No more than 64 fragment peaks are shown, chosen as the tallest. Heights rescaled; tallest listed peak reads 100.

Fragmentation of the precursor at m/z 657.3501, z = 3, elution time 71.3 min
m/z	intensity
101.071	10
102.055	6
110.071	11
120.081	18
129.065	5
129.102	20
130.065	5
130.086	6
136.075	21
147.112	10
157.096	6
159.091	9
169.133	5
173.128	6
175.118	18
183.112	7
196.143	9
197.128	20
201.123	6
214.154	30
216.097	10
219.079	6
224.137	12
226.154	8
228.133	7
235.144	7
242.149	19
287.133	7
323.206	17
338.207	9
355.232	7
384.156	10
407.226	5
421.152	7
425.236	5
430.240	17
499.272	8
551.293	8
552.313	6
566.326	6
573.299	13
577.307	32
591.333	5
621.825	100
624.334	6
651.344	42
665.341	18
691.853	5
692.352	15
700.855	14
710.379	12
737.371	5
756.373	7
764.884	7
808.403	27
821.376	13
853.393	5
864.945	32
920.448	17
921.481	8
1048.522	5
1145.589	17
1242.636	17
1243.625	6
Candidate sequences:
* QLLSQASPPKVEDFPSAR (confident)
Monoisotopic mass: 1969.0269 Da | Mass error: +0.8 ppm | Share of listed intensity explained: 75% | Backbone bonds with an ion: 13 of 17 | Species: Marchantia polymorpha | Precursor neutral mass: 1969.028 Da | Order taken from the database: P9-K10, E12-D13, P15-A17
Ion assignments: {"a1": 101.071, "imm(E)": 102.055, "imm(F)": 120.081, "internal-LS-CO": 173.128, "y1": 175.118, "internal-LS-H2O": 183.112, "internal-LS": 201.123, "a2": 214.154, "internal-SQ": 216.097, "b2-H2O": 224.137, "internal-PK": 226.154, "b2": 242.149, "internal-SQA": 287.133, "internal-PPK": 323.206, "b3-NH3": 338.207, "b3": 355.232, "b4-NH3": 425.236, "y4": 430.240, "b5-H2O": 552.313, "b11-H2O^2": 566.326, "y10^2": 573.299, "y5": 577.307, "y11^2": 621.825, "b6-NH3": 624.334, "parent-H2O^3": 651.344, "y12^2": 665.341, "y13-H2O^2": 691.853, "y13-NH3^2": 692.352, "y13^2": 700.855, "b7-H2O": 710.379, "y14-NH3^2": 756.373, "y14^2": 764.884, "y15^2": 808.403, "y7": 821.376, "y16^2": 864.945, "y8": 920.448, "y17^2": 921.481, "y10": 1145.589, "y11": 1242.636}

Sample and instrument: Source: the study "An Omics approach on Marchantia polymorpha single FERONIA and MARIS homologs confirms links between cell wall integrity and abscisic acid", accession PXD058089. The sample material stems from Marchantia polymorpha. Experimental condition: run type: fraction series; material: thallus with rhizoids; pooled conditions: Tak-1, Tak-2, Mpfer-1, Mpmri-1; extract: strong cation exchange fractionation; fraction: SCX fraction 8. The protein sample was treated with trypsin for digestion. Instrument and fragmentation method: Q Exactive Plus, HCD.